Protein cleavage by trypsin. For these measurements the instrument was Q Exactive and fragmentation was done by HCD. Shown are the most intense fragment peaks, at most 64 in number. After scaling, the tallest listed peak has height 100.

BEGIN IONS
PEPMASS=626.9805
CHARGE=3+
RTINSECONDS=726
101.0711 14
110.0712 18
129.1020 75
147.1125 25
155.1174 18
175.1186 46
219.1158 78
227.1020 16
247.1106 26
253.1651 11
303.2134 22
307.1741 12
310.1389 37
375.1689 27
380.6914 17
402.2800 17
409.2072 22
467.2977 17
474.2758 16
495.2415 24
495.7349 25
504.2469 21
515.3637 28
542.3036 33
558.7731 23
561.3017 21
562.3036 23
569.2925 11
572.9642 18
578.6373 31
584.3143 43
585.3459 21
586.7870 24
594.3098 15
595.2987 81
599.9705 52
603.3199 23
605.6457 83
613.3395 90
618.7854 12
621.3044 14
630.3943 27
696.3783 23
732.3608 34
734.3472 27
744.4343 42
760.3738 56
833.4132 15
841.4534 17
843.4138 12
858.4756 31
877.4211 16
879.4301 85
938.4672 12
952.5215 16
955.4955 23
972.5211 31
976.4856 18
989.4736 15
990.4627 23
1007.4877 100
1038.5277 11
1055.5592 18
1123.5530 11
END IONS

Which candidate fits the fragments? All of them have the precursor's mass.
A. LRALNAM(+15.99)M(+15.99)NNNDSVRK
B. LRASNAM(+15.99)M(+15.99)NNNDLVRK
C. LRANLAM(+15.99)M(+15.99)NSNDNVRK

B: LRASNAM(+15.99)M(+15.99)NNNDLVRK. b and y ions with a match: 3 for A, 13 for B and 3 for C.

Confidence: 0.99
Assigned peaks:
m/z 129.1020: y1-18
m/z 147.1125: y1
m/z 253.1651: b2-17
m/z 303.2134: y2
m/z 307.1741: b6^2
m/z 380.6914: b7^2
m/z 402.2800: y3
m/z 515.3637: y4
m/z 542.3036: b5
m/z 585.3459: a6
m/z 605.6457: parent-64^3
m/z 613.3395: b6
m/z 621.3044: parent-17^3
m/z 630.3943: y5
m/z 696.3783: b7-64
m/z 744.4343: y6
m/z 760.3738: b7
m/z 841.4534: y7-17
m/z 843.4138: b8-64
m/z 858.4756: y7
m/z 955.4955: y8-17
m/z 972.5211: y8
m/z 1055.5592: y9-64